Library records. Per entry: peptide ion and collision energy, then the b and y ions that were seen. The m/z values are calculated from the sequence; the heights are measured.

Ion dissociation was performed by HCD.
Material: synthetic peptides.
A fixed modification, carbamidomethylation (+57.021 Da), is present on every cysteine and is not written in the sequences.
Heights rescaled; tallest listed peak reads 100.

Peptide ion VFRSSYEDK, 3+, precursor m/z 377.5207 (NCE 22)
(147.113 2%) (y1);
(262.140 5%) (y2);
(391.182 2%) (y3);
(442.709 12%) (y7++);
(516.243 100%) (y8++);
(554.246 2%) (y4);
(577.309 2%) (b5)

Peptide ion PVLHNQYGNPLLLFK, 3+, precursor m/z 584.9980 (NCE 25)
(147.113 8%) (y1);
(197.128 10%) (b2);
(281.161 8%) (b5++);
(294.181 16%) (y2);
(310.213 1%) (b3);
(345.190 52%) (b6++);
(365.747 57%) (y6++);
(407.265 12%) (y3);
(422.768 6%) (y7++);
(426.722 22%) (b7++);
(447.271 7%) (b4);
(455.233 19%) (b8++);
(512.254 63%) (b9++);
(520.349 16%) (y4);
(532.811 4%) (y9++);
(560.780 12%) (b10++);
(561.314 9%) (b5);
(617.322 13%) (b11++);
(633.433 9%) (y5);
(653.861 3%) (y11++);
(673.864 15%) (b12++);
(689.373 25%) (b6);
(722.391 7%) (y12++);
(730.486 100%) (y6);
(778.933 37%) (y13++);
(828.467 18%) (y14++);
(844.529 20%) (y7);
(852.436 7%) (b7);
(901.551 52%) (y8);
(909.458 17%) (b8);
(1023.501 27%) (b9);
(1064.614 20%) (y9);
(1192.672 1%) (y10)

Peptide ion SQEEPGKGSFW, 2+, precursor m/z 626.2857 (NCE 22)
(205.097 28%) (y1);
(216.098 63%) (b2);
(345.140 27%) (b3);
(352.166 10%) (y2);
(389.698 3%) (y7++);
(474.183 41%) (b4);
(496.219 2%) (y4);
(518.740 2%) (y9++);
(524.241 3%) (b10++);
(582.770 3%) (y10++);
(624.314 2%) (y5);
(681.336 3%) (y6);
(756.352 2%) (b7);
(778.388 100%) (y7);
(813.374 1%) (b8);
(900.406 9%) (b9);
(907.431 21%) (y8);
(1036.473 51%) (y9);
(1047.474 25%) (b10)